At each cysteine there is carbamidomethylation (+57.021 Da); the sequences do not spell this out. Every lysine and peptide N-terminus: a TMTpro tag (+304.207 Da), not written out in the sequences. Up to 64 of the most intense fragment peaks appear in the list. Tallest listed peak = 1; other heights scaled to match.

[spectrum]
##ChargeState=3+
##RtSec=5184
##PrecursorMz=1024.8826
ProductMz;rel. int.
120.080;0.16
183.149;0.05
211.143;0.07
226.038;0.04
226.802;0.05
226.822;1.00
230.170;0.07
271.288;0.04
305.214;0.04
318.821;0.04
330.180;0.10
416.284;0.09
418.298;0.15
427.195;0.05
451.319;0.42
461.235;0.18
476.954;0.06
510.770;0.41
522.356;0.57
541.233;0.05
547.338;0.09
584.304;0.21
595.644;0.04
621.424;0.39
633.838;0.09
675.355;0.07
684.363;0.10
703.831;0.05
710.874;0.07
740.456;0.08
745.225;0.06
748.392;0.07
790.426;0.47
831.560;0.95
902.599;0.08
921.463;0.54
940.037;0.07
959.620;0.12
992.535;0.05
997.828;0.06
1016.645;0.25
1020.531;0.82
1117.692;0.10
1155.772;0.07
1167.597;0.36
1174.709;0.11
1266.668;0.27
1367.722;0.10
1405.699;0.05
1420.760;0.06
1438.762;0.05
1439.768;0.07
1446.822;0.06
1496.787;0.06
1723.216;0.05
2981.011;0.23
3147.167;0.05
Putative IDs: {"LEGADMVFVTAGMGGGTGTGGAPIVAK": "99%"}
PTMs: only the fixed ones
Chemical formula: C122[13C]14H224N30[15N]4O41S2
Calculated mass: 3071.6281 Da
Mass error: -0.7 ppm
Explained intensity: 64%
Protein's organism: Bdellovibrio bacteriovorus
Interpreted peaks:
* 831.560 = y5
* 1020.531 = b7
* 522.356 = y2
* 921.463 = b6
* 790.426 = b5
* 451.319 = y1
* 621.424 = y3
* 1167.597 = b8
* 1266.668 = b9
* 1016.645 = y8
* 120.080 = imm. F
* 418.298 = b1
* 959.620 = y7
* 1174.709 = y10
* 1117.692 = y9
* 1367.722 = b10
* 547.338 = b2
* 416.284 = y5(2+)
* 902.599 = y6
* 1439.768 = b11 iso1
* 211.143 = internal PI
* 1446.822 = y14
* 992.535 = a7
* 183.149 = internal PI-CO
* 1438.762 = b11
* 305.214 = cleaved tag

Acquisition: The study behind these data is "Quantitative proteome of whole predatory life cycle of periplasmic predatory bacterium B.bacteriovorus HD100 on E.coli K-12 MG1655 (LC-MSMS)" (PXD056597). The biological source of the sample is Bdellovibrio bacteriovorus HD100. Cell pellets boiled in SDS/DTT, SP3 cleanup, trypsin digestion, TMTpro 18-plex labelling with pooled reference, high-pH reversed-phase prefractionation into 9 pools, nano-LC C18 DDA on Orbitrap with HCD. Sample conditions: strain: HD100 and K-12 MG1655; material: cell pellet; genotype: wild type; medium: Ca/HEPES buffer. The proteins had been digested by trypsin. For these measurements the instrument was Orbitrap Fusion Lumos.